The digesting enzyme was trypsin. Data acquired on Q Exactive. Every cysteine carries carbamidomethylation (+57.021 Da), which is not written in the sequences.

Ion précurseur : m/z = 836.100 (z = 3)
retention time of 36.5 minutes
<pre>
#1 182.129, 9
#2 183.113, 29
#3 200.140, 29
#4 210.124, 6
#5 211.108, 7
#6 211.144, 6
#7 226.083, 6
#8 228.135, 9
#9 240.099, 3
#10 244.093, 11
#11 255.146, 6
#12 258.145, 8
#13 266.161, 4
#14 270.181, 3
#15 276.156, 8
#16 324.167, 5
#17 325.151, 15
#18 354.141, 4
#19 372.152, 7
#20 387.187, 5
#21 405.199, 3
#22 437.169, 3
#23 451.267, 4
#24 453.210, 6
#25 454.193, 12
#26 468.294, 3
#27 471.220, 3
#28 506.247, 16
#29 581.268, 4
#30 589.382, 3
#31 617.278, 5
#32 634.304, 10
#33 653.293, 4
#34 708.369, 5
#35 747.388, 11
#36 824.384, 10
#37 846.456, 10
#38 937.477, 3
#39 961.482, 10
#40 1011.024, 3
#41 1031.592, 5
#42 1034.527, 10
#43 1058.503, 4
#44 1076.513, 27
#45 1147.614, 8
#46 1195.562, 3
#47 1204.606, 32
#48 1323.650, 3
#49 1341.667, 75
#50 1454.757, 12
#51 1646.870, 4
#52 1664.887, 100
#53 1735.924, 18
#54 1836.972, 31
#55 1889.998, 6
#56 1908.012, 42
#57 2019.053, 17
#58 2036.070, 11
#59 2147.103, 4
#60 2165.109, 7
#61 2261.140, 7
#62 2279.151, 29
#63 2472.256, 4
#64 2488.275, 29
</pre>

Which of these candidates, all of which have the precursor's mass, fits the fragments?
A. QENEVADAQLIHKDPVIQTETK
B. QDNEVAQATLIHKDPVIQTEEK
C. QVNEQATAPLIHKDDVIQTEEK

Option: C; peptide: QVNEQATAPLIHKDDVIQTEEK. Ion matches (b and y): 1 for A, 7 for B and 20 for C.

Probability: 99%
What each peak is: 200.14 -> a2; 210.12 -> b2-H2O; 211.11 -> b2-NH3; 211.14 -> int PL; 226.08 -> int NE-H2O; 228.14 -> b2; 244.09 -> int NE; 258.15 -> y2-H2O; 266.16 -> int HK; 276.16 -> y2; 324.17 -> b3-H2O; 325.15 -> b3-NH3; 354.14 -> int NEQ-H2O; 372.15 -> int NEQ; 387.19 -> y3-H2O; 405.20 -> y3; 453.21 -> b4-H2O; 454.19 -> b4-NH3; 471.22 -> b4; 506.25 -> y4; 581.27 -> b5-H2O; 589.38 -> int PLIHK; 617.28 -> y5-NH3; 634.30 -> y5; 653.29 -> b6-NH3; 747.39 -> y6; 824.38 -> b8-H2O; 846.46 -> y7; 961.48 -> y8; 1034.53 -> b10-H2O; 1058.50 -> y9-H2O; 1076.51 -> y9; 1147.61 -> b11-H2O; 1204.61 -> y10; 1323.65 -> y11-H2O; 1341.67 -> y11; 1454.76 -> y12; 1646.87 -> y14-H2O; 1664.89 -> y14; 1735.92 -> y15; 1836.97 -> y16; 1890.00 -> y17-H2O; 1908.01 -> y17; 2019.05 -> y18-NH3; 2036.07 -> y18; 2147.10 -> y19-H2O; 2165.11 -> y19; 2261.14 -> y20-H2O; 2279.15 -> y20